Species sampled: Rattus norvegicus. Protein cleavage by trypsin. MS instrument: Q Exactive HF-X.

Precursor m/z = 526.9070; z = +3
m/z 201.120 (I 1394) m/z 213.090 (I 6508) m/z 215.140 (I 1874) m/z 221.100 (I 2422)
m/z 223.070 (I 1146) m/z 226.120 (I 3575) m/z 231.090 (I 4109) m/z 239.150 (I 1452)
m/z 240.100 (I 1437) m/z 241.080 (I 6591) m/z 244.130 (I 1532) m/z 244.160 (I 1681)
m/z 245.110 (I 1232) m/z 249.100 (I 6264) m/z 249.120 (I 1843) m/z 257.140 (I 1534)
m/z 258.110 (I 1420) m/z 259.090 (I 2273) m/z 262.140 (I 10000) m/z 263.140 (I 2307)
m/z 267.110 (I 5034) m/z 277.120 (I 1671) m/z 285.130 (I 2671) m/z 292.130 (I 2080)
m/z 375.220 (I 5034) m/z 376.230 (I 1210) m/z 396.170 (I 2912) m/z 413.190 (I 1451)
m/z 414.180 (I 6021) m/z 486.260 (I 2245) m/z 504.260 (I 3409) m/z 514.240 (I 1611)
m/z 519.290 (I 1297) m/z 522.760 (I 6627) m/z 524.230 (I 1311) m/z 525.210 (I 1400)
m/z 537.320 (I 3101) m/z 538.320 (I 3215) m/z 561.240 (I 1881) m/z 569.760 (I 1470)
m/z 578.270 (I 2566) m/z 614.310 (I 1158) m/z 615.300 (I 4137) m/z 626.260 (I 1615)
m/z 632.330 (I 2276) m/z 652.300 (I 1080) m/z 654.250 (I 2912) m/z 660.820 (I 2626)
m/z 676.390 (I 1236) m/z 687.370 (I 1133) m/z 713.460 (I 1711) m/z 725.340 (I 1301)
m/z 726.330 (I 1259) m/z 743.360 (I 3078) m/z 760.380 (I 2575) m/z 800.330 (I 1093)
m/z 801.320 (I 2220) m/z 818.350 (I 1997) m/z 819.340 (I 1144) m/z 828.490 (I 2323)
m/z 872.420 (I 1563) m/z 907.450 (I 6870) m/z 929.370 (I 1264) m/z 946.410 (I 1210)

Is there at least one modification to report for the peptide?
No, there is none to report.

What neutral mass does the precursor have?
The value is 1577.699 Da, the product of (m/z − 1.00728) and 3.

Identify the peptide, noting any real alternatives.
EEFEHFQQELDK (very high)

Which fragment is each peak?
262.140 is y2, 375.220 is y3, 504.260 is y4, 632.330 is y5, 760.380 is y6, 907.450 is y7, 522.760 is y8^2+, 660.820 is y10^2+, 725.340 is y11^2+, 259.090 is b2, 819.340 is b6, 244.130 is y2-H2O, 245.110 is y2-NH3, 486.260 is y4-H2O, 614.310 is y5-H2O, 615.300 is y5-NH3, 743.360 is y6-NH3, 514.240 is y8-NH3^2+, 578.270 is y9-H2O^2+, 652.300 is y10-NH3^2+, 241.080 is b2-H2O, 654.250 is b5-H2O, 801.320 is b6-H2O, 929.370 is b7-H2O, 240.100 is internal QE-H2O, 249.100 is internal EH-H2O, 258.110 is internal QE, 267.110 is internal EH, 277.120 is internal EF, 396.170 is internal FEH-H2O, 414.180 is internal FEH

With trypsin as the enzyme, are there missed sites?
Zero missed sites.

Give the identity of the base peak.
Assignment for m/z 262.140: y2, i.e. the last 2 residues (DK), charge 1+.

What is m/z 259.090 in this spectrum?
m/z 259.090 is labelled b2, which refers to the first 2 residues (EE), charge 1+.

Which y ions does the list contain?
y2, y3, y4, y5, y6, y7, y8, y10 and y11.